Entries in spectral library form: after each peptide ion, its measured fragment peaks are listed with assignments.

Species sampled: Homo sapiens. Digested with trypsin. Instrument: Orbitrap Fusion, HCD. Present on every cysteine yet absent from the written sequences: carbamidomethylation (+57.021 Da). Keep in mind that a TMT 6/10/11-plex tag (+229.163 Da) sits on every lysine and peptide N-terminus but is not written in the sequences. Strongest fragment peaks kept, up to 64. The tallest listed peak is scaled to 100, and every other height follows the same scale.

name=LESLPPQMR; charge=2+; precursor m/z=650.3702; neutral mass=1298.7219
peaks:
110.071, 30;
120.081, 36;
133.043, 12;
136.076, 11;
173.453, 21;
173.463, 28;
175.119, 49 y1;
230.170, 100 intact tag;
248.181, 56;
313.176, 9;
315.259, 18 a1;
323.171, 12 PPQ internal;
329.193, 8;
343.254, 22 b1;
365.240, 8;
376.276, 54;
472.296, 18 b2;
503.832, 10;
504.334, 16;
505.318, 18;
514.246, 9 y4-NH3;
559.328, 34 b3;
567.311, 8;
568.293, 9;
568.343, 12;
586.341, 8;
602.299, 18;
611.295, 29 y5-NH3;
626.320, 8;
628.324, 50 y5;
634.363, 21;
635.658, 12;
641.364, 8 p-H2O(2+);
641.864, 11 p-H2O(2+) isotope;
644.421, 14 a4;
644.666, 9;
654.404, 9 b4-H2O;
657.378, 11;
672.414, 91 b4;
682.840, 33;
715.383, 11;
728.414, 9;
739.377, 22;
741.411, 11 y6;
774.449, 14;
786.496, 8;
795.419, 14;
796.400, 29;
814.126, 10;
814.458, 8;
828.443, 26 y7;
888.443, 10;
895.935, 9;
896.440, 22;
897.440, 26;
957.482, 42 y8;
975.482, 8;
994.582, 10 b7;
1070.566, 20;
1124.602, 16;
1125.604, 24;
1141.601, 50;
1142.602, 86;
1145.610, 37
Confidence: secure, 99%